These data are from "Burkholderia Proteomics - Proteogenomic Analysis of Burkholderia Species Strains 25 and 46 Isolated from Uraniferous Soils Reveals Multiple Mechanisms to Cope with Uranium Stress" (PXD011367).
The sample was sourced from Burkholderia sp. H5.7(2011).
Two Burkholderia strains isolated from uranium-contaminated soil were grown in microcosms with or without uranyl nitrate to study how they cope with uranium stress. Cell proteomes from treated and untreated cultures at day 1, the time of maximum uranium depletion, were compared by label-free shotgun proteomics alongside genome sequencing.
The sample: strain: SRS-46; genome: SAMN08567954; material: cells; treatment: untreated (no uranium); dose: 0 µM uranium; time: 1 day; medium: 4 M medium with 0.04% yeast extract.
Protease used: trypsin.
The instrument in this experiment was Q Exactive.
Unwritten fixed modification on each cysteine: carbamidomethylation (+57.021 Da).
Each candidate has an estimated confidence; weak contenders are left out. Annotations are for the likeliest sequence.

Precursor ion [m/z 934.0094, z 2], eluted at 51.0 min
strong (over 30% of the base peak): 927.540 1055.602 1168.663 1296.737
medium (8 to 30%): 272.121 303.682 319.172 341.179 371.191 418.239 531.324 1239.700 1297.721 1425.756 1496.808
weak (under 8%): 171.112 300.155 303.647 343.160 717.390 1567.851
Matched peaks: y3 +GSR at 319.172; y4 +V at 418.239; y5 +L at 531.324; y6 +W at 717.390; y8 +PL at 927.540; y9 +Q at 1055.602; y10 +L at 1168.663; y11 +A at 1239.700; y12 +G at 1296.737; y14 +AE at 1496.808; y15 +A at 1567.851; b2 +VA at 171.112; b3 +E at 300.155; b4 +A at 371.191; internal AEA at 272.121; internal AEAA at 343.160
Shortlist:
1. VAEAAEGALQPLWLVGSR (almost certain)
Error: +2.3 ppm; Share of listed intensity explained: 80%; Cleavages seen: 12 of 17; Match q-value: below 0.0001; Precursor neutral mass: 1866.004 Da